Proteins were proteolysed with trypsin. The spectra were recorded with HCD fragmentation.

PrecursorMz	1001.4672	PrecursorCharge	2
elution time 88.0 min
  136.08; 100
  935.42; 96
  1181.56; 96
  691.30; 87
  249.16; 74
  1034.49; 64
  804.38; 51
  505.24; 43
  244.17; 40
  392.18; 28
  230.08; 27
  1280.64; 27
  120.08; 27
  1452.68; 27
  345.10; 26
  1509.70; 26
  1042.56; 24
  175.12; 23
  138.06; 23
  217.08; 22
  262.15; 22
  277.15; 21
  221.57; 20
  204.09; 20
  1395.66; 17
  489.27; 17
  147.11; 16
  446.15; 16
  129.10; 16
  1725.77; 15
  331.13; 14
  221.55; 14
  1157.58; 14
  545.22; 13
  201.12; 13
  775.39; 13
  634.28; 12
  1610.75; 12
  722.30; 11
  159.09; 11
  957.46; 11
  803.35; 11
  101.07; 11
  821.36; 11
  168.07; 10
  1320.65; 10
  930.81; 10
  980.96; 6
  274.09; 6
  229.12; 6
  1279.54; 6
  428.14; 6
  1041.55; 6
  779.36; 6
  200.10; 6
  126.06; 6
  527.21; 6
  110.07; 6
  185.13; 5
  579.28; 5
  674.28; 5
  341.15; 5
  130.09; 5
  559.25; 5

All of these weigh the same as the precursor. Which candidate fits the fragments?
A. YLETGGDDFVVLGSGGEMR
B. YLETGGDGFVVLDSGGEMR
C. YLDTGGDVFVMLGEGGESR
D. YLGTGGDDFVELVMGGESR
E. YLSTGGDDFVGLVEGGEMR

C fits best. Matches among the b and y ions: 3 for A, 3 for B, 19 for C, 5 for D and 4 for E.

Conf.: 99%
Peak identities: Y immonium (136.08), y9 (935.42), y11 (1181.56), y7 (691.30), a2 (249.16), y10 (1034.49), y8 (804.38), y5 (505.24), b3 (392.18), int. GGD (230.08), y12 (1280.64), F immonium (120.08), y14 (1452.68), y15 (1509.70), y1 (175.12), int. DT (217.08), y2 (262.15), b2 (277.15), y13 (1395.66), y17 (1725.77), int. DTGG (331.13), int. LD-CO (201.12), y6 (634.28), y16 (1610.75), b7 (722.30), b8-H2O (803.35), b8 (821.36), int. LD (229.12), y7-NH3 (674.28)